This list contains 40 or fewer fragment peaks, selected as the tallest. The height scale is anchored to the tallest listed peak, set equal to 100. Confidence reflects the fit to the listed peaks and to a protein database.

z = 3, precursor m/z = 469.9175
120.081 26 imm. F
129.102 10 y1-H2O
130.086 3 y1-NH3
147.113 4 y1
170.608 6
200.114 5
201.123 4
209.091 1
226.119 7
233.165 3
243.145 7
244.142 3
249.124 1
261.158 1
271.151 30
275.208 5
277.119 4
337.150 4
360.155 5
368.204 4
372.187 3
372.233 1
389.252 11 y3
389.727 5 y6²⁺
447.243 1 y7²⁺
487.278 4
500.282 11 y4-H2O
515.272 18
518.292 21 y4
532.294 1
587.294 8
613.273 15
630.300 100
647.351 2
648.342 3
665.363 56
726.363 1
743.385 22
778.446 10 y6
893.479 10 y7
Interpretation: EKKEDFIELEK
Chance of being right: 0.90
Modifications: none
Mass error: +1.0 ppm
Matched intensity: 26%
Bonds covered: 5 of 10
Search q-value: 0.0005
Order not shown by the fragments: E1-E4, F6-I7, L9-E10

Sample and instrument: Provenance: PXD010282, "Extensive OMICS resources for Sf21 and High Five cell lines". Organisms in this study: Spodoptera frugiperda and Trichoplusia ni. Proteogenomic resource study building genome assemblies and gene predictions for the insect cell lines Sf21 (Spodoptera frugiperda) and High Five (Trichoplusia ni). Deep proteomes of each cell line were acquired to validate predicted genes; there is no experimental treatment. Sample conditions: strain: High Five; material: cells; extract: tryptic peptides, high pH reversed-phase prefractionated; method: MaxQuant Andromeda peak list, HCD FTMS. Proteolysis: trypsin. Peaks come from MaxQuant's processed lists, in which most multiply charged fragments are given as 1+.